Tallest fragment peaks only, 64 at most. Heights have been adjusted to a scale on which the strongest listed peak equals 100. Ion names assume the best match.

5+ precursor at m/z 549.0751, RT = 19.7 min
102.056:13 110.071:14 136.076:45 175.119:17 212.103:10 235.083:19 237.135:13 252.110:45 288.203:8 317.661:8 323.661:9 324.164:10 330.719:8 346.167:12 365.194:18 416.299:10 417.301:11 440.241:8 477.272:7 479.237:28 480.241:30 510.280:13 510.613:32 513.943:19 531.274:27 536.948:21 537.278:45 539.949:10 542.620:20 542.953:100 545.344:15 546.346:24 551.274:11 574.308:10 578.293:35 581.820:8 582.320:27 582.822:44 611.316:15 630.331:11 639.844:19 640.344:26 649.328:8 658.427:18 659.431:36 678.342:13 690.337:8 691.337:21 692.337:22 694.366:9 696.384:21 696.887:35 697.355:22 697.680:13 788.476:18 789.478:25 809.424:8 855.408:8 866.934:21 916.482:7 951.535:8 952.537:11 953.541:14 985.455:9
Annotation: y1 175.119; y10++ 630.331; y13++ 809.424; y13+++ 539.949; y14++ 866.934; y14+++ 578.293; y15+++ 611.316; y16+++ 649.328; y17+++ 678.342; y18+++ 697.355; b2 237.135; b4 551.274; b5-H2O++ 317.661; b6-H2O 691.337; b6-H2O++ 346.167; imm(E) 102.056; imm(H) 110.071; imm(Y) 136.076
Leading candidate: HVWQTGSNVDTEKGRLDITHYER
Confidence in the match: 99%
Calculated monoisotopic mass: 2740.3317 Da
Mass error: +2.7 ppm
Matched intensity: 24%
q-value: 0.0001
From protein: Alanine--tRNA ligase (alaS, P61710)
Measured neutral mass: 2740.339 Da
Order not fixed by the main ion series: H1-V2, W3-Q4, T11-K13, G14-E22

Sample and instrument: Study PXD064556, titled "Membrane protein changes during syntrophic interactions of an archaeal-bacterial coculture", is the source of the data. Species in the dataset: Nitratidesulfovibrio vulgaris str. Hildenborough and Methanococcus maripaludis S2. Sample details: treatment: monoculture; material: whole cells; medium: CCMA medium, anaerobic, 37 °C; time: stationary phase. The digest was prepared with trypsin. Precursors were fragmented using HCD; instrument: Orbitrap Exploris 480.